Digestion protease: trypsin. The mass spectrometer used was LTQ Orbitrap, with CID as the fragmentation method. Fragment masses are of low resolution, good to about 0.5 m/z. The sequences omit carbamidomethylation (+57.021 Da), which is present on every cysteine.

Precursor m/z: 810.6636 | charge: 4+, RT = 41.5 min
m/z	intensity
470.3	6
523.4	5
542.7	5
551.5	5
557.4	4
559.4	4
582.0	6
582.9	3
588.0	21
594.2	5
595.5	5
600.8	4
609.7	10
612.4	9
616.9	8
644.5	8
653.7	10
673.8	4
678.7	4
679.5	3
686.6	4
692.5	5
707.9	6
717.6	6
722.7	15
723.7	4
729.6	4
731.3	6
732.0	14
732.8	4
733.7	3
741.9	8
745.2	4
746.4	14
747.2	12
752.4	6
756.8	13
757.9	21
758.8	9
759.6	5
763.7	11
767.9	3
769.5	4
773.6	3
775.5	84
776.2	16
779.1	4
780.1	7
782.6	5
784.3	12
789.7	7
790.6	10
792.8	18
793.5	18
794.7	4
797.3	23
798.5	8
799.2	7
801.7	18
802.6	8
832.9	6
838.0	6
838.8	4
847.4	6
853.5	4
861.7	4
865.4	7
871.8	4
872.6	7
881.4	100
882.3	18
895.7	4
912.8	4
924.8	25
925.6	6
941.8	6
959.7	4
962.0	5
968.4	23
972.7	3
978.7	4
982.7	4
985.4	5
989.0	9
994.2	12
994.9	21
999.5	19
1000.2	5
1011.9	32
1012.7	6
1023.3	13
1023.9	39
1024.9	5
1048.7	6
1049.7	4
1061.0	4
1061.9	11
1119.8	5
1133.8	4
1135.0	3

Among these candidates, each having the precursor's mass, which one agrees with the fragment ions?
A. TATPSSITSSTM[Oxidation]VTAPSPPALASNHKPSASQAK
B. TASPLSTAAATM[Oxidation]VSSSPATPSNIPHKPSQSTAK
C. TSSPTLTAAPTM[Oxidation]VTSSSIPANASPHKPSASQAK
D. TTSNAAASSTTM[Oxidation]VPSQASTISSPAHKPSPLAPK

B
Matches (b and y ions) = 10 for A, 25 for B, 4 for C and 6 for D.

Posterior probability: 0.99
Matched peaks:
746.4 y14(2+)
881.4 y17(2+)
924.8 y18(2+)
616.9 y18(3+)
1011.9 y20(2+)
790.6 y23(3+)
470.3 b5
557.4 b6
1023.9 b22(2+)